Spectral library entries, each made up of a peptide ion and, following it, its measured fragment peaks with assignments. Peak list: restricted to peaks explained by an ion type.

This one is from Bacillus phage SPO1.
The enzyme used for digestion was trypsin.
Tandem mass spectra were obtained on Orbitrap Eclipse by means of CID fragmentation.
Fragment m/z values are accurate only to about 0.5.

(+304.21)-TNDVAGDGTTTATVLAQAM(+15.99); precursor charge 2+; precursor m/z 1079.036
364.99 13 y3+
435.85 26 y4+
549.06 72 y5+
550.08 7 y5+ M+1
648.21 9 y6+
734.21 22 b4+
749.06 18 y7+
805.26 21 b5+
921.10 16 y9+
1135.38 10 b9+
1337.37 15 b11+
1338.18 6 b11+ M+1
1408.28 20 b12+
1423.27 13 y15+
1509.35 11 b13+
1590.33 11 b14-H2O+
1608.40 100 b14+
1609.45 34 b14+ M+1
1721.47 49 b15+
1722.46 24 b15+ M+1
1920.73 7 b17+
Confidence: 0.99